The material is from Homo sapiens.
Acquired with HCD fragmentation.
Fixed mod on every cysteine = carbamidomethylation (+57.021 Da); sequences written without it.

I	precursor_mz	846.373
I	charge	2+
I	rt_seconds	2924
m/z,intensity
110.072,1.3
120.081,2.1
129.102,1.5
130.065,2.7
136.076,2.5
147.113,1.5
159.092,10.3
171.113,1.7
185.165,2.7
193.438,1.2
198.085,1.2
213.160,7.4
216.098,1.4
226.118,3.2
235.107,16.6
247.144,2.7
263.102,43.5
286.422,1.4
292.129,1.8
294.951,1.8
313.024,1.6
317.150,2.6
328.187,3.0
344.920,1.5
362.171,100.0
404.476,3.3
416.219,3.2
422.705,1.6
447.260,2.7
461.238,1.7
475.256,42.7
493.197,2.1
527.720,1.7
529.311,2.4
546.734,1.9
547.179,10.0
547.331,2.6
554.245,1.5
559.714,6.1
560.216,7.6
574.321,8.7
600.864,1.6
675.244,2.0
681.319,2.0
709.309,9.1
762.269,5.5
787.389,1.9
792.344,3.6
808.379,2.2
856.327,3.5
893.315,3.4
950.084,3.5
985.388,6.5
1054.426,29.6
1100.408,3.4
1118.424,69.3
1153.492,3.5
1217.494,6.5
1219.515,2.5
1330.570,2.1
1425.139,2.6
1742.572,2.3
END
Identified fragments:
547.18: y4
675.24: y5 +Q
762.27: y6 +S
893.32: y7 +M
1118.42: y9 +PQ
559.71: y9++
1217.49: y10 +V
1330.57: y11 +L
263.10: b2 +DF
362.17: b3 +V
475.26: b4 +L
574.32: b5 +V
1054.43: y9-CH4SO
1100.41: y9-H2O
527.72: y9-CH4SO++
1153.49: y10-CH4SO
235.11: a2
447.26: a4
185.17: internal-VL-CO
198.09: internal-SQ-H2O
213.16: internal-VL
216.10: internal-SQ
226.12: internal-PQ
247.14: internal-FV
709.31: internal-PQMSQH
110.07: immonium H
120.08: immonium F
560.22: y9++ M+1
Plausible peptides:
#1 DFVLVPQMSQHM(ox)ED (almost certain)
Protein match: Bifunctional epoxide hydrolase 2 (EPHX2, P34913)
Residues: 496-509